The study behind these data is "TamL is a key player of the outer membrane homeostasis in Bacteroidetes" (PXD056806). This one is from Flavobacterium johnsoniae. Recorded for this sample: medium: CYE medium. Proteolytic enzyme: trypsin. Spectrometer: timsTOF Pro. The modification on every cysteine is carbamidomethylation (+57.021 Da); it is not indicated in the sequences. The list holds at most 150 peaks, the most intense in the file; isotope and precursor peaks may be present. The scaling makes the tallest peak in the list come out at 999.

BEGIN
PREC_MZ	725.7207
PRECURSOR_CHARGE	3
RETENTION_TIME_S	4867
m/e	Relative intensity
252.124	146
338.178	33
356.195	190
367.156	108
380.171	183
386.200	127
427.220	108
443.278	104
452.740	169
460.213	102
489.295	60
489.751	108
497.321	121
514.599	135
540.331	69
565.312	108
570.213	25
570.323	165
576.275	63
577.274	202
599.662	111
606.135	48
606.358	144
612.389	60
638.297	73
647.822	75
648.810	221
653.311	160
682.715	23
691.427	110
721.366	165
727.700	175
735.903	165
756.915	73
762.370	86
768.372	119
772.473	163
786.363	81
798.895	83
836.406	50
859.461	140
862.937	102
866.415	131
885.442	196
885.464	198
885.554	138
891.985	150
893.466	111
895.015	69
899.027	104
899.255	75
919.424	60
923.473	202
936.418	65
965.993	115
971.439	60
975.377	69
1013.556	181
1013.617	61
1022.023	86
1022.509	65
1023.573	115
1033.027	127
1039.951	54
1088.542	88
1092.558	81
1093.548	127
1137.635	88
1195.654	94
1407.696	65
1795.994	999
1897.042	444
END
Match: MFTPEDITNLQLIYHLVK (prob. 90%)
Chemical formula: C101H159N23O28S
Theoretical neutral mass: 2174.1446 Da
Share of listed intensity explained: 25%
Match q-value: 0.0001
From protein: Transcriptional regulator (BKM63_10570, A0A1J7BTN7)
Organism: Flavobacterium johnsoniae
Order not fixed by the main ion series: M1-F2, P4-L10, I13-K18
Fragment ions: 1795.994 y15, 1897.042 y16, 356.195 internal NLQ, 1013.556 y17-H2O++, 772.473 y6, 885.554 y7, 443.278 y7++, 1013.617 y8